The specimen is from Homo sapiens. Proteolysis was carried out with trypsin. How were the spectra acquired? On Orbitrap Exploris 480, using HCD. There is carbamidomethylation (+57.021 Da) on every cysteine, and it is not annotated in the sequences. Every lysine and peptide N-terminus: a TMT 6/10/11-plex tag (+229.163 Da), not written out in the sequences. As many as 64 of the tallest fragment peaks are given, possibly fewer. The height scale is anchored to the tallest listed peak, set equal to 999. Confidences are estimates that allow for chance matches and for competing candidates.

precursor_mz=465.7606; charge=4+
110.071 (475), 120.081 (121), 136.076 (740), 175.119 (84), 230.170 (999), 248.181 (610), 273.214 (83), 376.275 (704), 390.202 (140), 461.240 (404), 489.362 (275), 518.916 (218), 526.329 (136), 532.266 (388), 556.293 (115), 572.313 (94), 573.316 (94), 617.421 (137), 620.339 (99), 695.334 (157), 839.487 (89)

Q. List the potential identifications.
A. CAAYNPVTHQLK [0.99]

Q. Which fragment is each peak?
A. imm H = 110.07 | imm Y = 136.08 | whole tag = 230.17 | y1 = 376.28 | b1 = 390.20 | b2 = 461.24 | y2 = 489.36 | y7++ = 526.33 | y3 = 617.42 | b4 = 695.33

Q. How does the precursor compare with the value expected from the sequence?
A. The calculated m/z comes out at 465.7605, for an error of +0.2 ppm.

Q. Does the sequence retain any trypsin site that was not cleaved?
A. None were missed.

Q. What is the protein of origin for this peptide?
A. Cell adhesion molecule-related/down-regulated by oncogenes (CDON, Q4KMG0), residues 191 to 202.